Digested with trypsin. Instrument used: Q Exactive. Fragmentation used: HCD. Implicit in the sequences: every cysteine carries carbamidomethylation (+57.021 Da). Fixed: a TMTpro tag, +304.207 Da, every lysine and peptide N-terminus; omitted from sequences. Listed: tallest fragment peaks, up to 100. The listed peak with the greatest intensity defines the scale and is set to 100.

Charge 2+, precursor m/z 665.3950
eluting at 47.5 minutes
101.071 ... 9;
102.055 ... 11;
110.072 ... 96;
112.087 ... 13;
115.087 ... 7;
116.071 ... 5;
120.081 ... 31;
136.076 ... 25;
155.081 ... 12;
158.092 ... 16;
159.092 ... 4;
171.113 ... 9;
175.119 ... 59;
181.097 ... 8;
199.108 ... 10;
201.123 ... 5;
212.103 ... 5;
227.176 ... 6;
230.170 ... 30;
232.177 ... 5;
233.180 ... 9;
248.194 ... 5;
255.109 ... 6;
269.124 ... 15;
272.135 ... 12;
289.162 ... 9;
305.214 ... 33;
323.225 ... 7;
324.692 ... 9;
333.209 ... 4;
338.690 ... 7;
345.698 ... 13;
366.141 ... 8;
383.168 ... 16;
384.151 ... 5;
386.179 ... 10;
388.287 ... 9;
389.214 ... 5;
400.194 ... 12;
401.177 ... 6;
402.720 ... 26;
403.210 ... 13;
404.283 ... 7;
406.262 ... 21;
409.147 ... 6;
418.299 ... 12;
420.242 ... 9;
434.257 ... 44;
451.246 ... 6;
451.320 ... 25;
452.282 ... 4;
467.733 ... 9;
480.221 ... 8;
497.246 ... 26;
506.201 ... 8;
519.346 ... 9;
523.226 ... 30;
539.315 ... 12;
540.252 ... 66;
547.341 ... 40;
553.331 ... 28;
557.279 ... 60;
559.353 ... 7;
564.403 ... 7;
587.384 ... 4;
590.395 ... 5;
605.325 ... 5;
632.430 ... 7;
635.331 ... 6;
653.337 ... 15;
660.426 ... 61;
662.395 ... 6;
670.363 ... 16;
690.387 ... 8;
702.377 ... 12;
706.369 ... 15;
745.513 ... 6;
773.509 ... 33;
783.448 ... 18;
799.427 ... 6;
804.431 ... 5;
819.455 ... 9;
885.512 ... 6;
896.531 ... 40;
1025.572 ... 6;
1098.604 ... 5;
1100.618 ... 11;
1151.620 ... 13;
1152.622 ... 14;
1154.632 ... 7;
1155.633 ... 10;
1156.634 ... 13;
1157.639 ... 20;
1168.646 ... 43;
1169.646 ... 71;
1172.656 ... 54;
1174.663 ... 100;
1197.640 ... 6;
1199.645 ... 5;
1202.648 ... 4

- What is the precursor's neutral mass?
  The value is 1328.775 Da, the product of (m/z − 1.00728) and 2.

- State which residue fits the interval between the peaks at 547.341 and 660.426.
  The gap comes to 113.085. The residue that fits is leucine or isoleucine (L/I), residue mass 113.084.

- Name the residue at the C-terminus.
  The residue is arginine (R).

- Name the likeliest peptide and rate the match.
  ELLLPGNNR
ID confidence: confident
Other candidates: none found

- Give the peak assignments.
  102.055 is immonium E | 112.087 is immonium R-NH3 | 158.092 is y1-NH3 | 175.119 is y1 | 269.124 is PGN internal | 272.135 is y2-NH3 | 289.162 is y2 | 305.214 is cleaved tag | 383.168 is PGNN internal | 386.179 is y3-NH3 | 406.262 is a1 | 434.257 is b1 | 519.346 is a2 | 540.252 is y5-NH3 | 547.341 is b2 | 557.279 is y5 | 632.430 is a3 | 653.337 is y6-NH3 | 660.426 is b3 | 670.363 is y6 | 745.513 is a4 | 773.509 is b4 | 783.448 is y7 | 896.531 is y8